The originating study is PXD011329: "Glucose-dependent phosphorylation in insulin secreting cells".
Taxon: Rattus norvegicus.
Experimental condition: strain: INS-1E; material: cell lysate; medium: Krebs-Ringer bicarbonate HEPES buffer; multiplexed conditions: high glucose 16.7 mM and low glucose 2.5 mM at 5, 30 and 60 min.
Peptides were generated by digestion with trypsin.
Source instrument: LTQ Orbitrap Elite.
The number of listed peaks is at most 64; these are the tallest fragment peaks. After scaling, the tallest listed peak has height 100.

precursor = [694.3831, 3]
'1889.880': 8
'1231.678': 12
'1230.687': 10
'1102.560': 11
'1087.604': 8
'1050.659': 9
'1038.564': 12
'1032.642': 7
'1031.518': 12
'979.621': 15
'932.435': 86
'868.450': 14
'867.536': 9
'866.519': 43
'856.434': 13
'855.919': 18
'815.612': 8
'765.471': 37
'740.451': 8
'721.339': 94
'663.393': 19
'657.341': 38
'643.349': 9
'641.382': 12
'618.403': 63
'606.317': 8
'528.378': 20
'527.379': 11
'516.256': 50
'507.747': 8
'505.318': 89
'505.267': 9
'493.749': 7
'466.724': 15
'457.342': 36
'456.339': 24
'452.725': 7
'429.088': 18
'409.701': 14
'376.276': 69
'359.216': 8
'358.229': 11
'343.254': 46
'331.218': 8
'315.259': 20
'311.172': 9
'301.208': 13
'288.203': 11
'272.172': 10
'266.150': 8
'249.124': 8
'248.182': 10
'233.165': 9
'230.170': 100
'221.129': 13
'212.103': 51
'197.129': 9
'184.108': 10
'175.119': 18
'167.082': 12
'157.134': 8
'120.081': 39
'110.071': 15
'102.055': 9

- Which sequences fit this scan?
    [TMT6plex]-QM[Oxidation]TDPNVALTFLEK[TMT6plex] (confidence 0.99)

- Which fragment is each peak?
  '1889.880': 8 unknown
'1231.678': 12 unknown
'1230.687': 10 unknown
'1102.560': 11 unknown
'1087.604': 8 unknown
'1050.659': 9 unknown
'1038.564': 12 unknown
'1032.642': 7 unknown
'1031.518': 12 unknown
'979.621': 15 unknown
'932.435': 86 b6
'868.450': 14 unknown
'867.536': 9 unknown
'866.519': 43 y5
'856.434': 13 unknown
'855.919': 18 unknown
'815.612': 8 unknown
'765.471': 37 y4
'740.451': 8 unknown
'721.339': 94 b4
'663.393': 19 unknown
'657.341': 38 b4-CH4SO
'643.349': 9 unknown
'641.382': 12 unknown
'618.403': 63 y3
'606.317': 8 b3
'528.378': 20 unknown
'527.379': 11 unknown
'516.256': 50 unknown
'507.747': 8 unknown
'505.318': 89 y2
'505.267': 9 b2
'493.749': 7 unknown
'466.724': 15 unknown
'457.342': 36 unknown
'456.339': 24 unknown
'452.725': 7 unknown
'429.088': 18 unknown
'409.701': 14 unknown
'376.276': 69 y1
'359.216': 8 unknown
'358.229': 11 b1
'343.254': 46 unknown
'331.218': 8 unknown
'315.259': 20 unknown
'311.172': 9 int(PNV)
'301.208': 13 unknown
'288.203': 11 unknown
'272.172': 10 unknown
'266.150': 8 unknown
'249.124': 8 int(TF)
'248.182': 10 unknown
'233.165': 9 unknown
'230.170': 100 tag ion
'221.129': 13 int(TF-CO)
'212.103': 51 int(PN)
'197.129': 9 unknown
'184.108': 10 int(PN-CO)
'175.119': 18 unknown
'167.082': 12 unknown
'157.134': 8 unknown
'120.081': 39 F immonium
'110.071': 15 unknown
'102.055': 9 E immonium

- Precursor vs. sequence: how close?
  That is an error of -0.3 ppm, since the calculated m/z is 694.3833.

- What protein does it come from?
  26S proteasome non-ATPase regulatory subunit 13 (Psmd13, B0BN93), residues 86 to 99.

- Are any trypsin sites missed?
  Zero missed sites.